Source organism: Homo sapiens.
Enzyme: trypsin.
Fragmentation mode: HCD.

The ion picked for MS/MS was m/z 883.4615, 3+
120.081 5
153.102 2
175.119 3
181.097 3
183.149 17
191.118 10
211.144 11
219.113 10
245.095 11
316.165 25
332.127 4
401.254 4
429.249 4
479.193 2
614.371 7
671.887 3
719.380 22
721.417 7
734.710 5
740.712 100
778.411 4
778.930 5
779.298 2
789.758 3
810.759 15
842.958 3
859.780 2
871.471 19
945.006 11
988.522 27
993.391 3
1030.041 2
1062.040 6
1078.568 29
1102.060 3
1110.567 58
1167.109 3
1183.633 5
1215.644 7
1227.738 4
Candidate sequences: {"AFPLPM(+15.99)SFGQDVDAAVGAALVMLRR": 0.99}
Modifications: oxidation on M6
Elemental formula: C118H190N32O33S2
Monoisotopic mass: 2647.3614 Da
Explained intensity: 70%
Bonds covered: 14 of 24
Source protein: Sedoheptulokinase (SHPK, Q9UHJ6)
Position in protein: 447-471
Neutral mass: 2647.363 Da
Assigned peaks: F immonium (120.081) | y1 (175.119) | PL-CO internal (183.149) | a2 (191.118) | PL internal (211.144) | b2 (219.113) | PM(+15.99) internal (245.095) | b3 (316.165) | PM(+15.99)S internal (332.127) | a4 (401.254) | b4 (429.249) | PM(+15.99)SF internal (479.193) | y12++ (614.371) | y13++ (671.887) | y14++ (721.417) | y22+++ (778.411) | y15++ (778.930) | y23+++ (810.759) | y16++ (842.958) | y24+++ (859.780) | y17++ (871.471) | y18++ (945.006) | y19++ (988.522) | y20-CH4SO++ (1030.041) | y20++ (1062.040) | y21-CH4SO++ (1078.568) | y21-NH3++ (1102.060) | y21++ (1110.567) | y22++ (1167.109) | y23-CH4SO++ (1183.633) | y23++ (1215.644) | y12 (1227.738)